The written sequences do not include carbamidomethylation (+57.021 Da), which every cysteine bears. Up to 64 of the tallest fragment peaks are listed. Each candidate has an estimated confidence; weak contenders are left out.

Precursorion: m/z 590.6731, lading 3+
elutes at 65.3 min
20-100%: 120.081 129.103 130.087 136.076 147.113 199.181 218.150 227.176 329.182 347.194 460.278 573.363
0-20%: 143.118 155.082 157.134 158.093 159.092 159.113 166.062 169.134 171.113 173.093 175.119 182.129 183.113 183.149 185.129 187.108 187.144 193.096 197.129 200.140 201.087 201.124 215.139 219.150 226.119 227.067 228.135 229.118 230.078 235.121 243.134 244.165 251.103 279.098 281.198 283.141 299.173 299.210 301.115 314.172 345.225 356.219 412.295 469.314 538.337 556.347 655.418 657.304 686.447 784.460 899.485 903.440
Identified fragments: y1+ +K = 147.113, y2+ +A = 218.150, y3+ +E = 347.194, y4+ +I = 460.278, y5+ +I = 573.363, y6+ +L = 686.447, b2+ +KA = 200.140, b3+ +V = 299.210, b4+ +L = 412.295, b5+ +G = 469.314, b6+ +S = 556.347, b7+ +V = 655.418, b8+ +E = 784.460, b9+ +D = 899.485, y1-H2O+ = 129.103, y1-NH3+ = 130.087, y2-NH3+ = 201.124, y3-H2O+ = 329.182, b2-H2O+ = 182.129, b2-NH3+ = 183.113, b3-H2O+ = 281.198, b6-H2O+ = 538.337, internal-NAL = 299.173, internal-DNA = 301.115, internal-IEA = 314.172, internal-IIE = 356.219
Suggested sequence: KAVLGSVEDNALIIEAK
Confidence: almost certain
Formula: C78H136N20O26 | Calculated monoisotopic mass: 1768.9935 Da | Backbone bonds with an ion: 14 of 16 | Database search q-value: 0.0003 | Order not shown by the fragments: K1-A2, N10-A11

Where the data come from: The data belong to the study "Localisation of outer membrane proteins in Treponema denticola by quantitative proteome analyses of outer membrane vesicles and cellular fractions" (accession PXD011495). Species sampled: Treponema denticola ATCC 35405. Experimental condition: strain: ATCC 35405. Protein cleavage by trypsin. The spectra come from Q Exactive, and fragmentation was by HCD.